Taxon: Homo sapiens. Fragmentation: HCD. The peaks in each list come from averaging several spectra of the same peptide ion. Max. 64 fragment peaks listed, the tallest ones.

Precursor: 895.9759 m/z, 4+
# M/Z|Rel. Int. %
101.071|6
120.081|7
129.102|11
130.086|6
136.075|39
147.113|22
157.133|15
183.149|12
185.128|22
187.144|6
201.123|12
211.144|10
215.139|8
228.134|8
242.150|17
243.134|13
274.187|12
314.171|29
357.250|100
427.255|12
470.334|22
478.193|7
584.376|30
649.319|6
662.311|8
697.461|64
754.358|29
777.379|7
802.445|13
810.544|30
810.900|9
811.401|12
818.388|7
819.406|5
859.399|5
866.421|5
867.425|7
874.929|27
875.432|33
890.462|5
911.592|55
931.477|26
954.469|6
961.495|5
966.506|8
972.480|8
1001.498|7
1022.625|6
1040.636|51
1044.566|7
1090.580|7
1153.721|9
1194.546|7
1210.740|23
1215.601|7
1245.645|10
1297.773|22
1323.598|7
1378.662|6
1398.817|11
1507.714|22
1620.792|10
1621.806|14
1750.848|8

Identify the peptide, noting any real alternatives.
IAELC[Carbamidomethyl]ANSIKDYELQLASYTSGLETLLNIPIK [99%]

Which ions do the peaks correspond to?
147.113  y1
357.250  y3
470.334  y4
584.376  y5
697.461  y6
810.544  y7
911.592  y8
1040.636  y9
1153.721  y10
1210.740  y11
1297.773  y12
1398.817  y13
185.128  b2
314.171  b3
427.255  b4
859.399  b8
972.480  b9
1215.601  b11
1378.662  b12
1507.714  b13
754.358  b13++
1620.792  b14
810.900  b14++
874.929  b15++
931.477  b16++
129.102  y1-H2O
130.086  y1-NH3
1022.625  y9-H2O
954.469  b9-H2O
866.421  b15-NH3++
1001.498  b18-H2O++
157.133  a2
183.149  internal IP-CO
187.144  internal TL-CO
201.123  internal SI
211.144  internal IP
215.139  internal TL
228.134  internal LN
242.150  internal LQ
243.134  internal EL
101.071  imm(Q)
136.075  imm(Y)
811.401  b14++ iso1
875.432  b15++ iso1
1621.806  b14 iso1

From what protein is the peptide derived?
Desmoplakin (DSP, P15924), residues 950 to 981.

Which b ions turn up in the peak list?
b2, b3, b4, b8, b9, b11, b12, b13, b14, b15 and b16.

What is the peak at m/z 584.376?
Ion y5 is the peak at m/z 584.376: the last 5 residues (NIPIK), charge 1+.